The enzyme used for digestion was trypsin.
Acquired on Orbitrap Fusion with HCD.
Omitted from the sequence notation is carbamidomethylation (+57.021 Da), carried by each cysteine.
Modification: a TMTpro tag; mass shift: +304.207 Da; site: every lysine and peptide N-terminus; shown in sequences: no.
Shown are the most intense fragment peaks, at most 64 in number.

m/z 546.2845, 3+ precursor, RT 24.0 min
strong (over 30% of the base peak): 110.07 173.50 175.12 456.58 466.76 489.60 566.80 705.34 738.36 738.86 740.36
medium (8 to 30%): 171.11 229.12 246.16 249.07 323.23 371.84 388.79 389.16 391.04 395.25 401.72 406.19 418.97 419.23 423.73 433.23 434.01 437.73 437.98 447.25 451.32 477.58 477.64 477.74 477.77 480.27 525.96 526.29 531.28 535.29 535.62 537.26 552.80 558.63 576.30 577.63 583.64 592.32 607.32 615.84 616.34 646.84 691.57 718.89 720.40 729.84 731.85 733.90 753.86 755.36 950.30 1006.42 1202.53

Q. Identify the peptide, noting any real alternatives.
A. LRGGEDEAVCAR (99%)

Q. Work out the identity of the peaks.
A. y1+ at 175.12, y2+ at 246.16, y3+ at 406.19, y5+ at 576.30, y6+ at 705.34, y9+ at 1006.42, b6++ at 466.76, b7++ at 531.28, b8++ at 566.80, b9++ at 616.34, y3-NH3+ at 389.16, y11-NH3+ at 1202.53

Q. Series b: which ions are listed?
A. b6, b7, b8 and b9.

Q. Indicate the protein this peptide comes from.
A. Microtubule-associated protein 1S (Map1s, Q8C052), residues 341 to 352.

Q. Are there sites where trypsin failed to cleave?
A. n = 1; after R2.

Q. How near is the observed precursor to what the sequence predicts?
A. Referenced to the computed m/z of 546.2847, the error is -0.4 ppm.